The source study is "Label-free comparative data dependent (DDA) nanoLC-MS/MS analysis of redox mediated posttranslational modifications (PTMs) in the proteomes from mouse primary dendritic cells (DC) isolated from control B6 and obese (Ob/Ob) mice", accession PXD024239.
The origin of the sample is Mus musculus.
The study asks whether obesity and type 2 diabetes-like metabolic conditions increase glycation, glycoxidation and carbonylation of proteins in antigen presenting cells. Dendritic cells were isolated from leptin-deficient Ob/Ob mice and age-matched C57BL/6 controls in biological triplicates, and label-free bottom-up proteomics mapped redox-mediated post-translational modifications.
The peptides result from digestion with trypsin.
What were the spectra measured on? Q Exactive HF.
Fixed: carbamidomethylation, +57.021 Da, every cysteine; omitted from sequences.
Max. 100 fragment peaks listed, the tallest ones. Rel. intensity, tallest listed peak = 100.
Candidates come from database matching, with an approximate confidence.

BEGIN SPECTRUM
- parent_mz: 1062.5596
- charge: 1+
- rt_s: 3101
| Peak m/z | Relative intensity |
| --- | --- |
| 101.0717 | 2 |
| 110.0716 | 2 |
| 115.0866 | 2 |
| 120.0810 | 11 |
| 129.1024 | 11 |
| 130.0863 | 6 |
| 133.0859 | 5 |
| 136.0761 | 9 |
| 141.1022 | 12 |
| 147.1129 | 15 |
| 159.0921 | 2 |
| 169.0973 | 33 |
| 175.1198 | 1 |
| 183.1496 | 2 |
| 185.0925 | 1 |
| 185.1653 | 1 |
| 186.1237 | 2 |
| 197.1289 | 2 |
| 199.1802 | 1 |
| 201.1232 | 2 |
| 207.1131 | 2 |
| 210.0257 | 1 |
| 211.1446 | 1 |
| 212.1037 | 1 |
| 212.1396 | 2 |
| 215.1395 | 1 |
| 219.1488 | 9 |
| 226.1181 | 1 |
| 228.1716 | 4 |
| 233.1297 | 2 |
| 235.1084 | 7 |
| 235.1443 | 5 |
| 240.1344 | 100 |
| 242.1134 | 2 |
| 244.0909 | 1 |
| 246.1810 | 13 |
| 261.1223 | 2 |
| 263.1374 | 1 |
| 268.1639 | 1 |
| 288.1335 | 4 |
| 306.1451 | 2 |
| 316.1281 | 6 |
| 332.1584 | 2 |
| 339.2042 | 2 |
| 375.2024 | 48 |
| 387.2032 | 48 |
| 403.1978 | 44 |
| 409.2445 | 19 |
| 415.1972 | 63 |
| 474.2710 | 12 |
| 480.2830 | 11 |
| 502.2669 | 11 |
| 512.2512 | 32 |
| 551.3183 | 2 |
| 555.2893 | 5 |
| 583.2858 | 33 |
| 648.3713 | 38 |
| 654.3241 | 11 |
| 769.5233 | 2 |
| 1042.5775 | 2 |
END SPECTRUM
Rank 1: [-17.0265]-QGFVPAAYVK
Conf.: 0.99
Formula: C52H75N11O13 | Calculated monoisotopic mass: 1061.5546 Da | Precursor error: -2.1 ppm | Matched intensity: 74% | Protein: Spectrin alpha chain, non-erythrocytic 1 (Sptan1, P16546) | Protein positions: 1013-1022 | Organism: Mus musculus | Order taken from the database: Q1-F3
Ions assigned: 147.11 (y1); 246.18 (y2); 409.24 (y3); 480.28 (y4); 551.32 (y5); 648.37 (y6); 316.13 (b3); 415.20 (b4); 512.25 (b5); 583.29 (b6); 654.32 (b7); 129.10 (y1-H2O); 228.17 (y2-H2O); 288.13 (a3); 387.20 (a4); 555.29 (a6); 240.13 (internal PAA); 268.16 (internal VPA); 306.15 (internal AAY); 339.20 (internal VPAA); 403.20 (internal PAAY); 502.27 (internal PAAYV); 101.07 (imm Q); 120.08 (imm F); 136.08 (imm Y)